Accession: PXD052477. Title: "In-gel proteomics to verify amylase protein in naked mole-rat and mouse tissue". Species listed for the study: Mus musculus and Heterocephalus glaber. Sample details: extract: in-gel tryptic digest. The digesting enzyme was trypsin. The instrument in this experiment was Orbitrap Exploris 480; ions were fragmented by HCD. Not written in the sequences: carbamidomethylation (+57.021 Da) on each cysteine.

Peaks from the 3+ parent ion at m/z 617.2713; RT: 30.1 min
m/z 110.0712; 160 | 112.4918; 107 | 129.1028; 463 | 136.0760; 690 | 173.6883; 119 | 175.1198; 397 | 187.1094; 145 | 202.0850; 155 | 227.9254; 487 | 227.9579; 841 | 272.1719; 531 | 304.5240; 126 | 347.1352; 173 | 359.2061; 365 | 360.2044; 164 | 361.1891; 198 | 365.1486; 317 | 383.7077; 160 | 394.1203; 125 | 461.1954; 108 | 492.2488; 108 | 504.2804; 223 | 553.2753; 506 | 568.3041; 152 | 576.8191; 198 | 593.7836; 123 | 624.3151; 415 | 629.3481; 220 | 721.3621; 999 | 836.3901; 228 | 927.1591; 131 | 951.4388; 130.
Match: NSYVSGQYDDPASYQR (0.90)
Chemical formula: C79H112N22O30
Theoretical neutral mass: 1848.7915 Da
Mass error: +0.3 ppm
Explained intensity: 47%
Backbone bonds with an ion: 8 of 15
Neutral mass: 1848.792 Da
Order not shown by the fragments: N1-S2, V4-Y8, S13-Q15
Assignments: 136.08: imm(Y), 175.12: y1, 187.11: int. VS, 202.09: b2, 347.14: b3-H2O, 361.19: y6 2+, 365.15: b3, 553.28: y4, 624.32: y5, 721.36: y6, 836.39: y7, 951.44: y8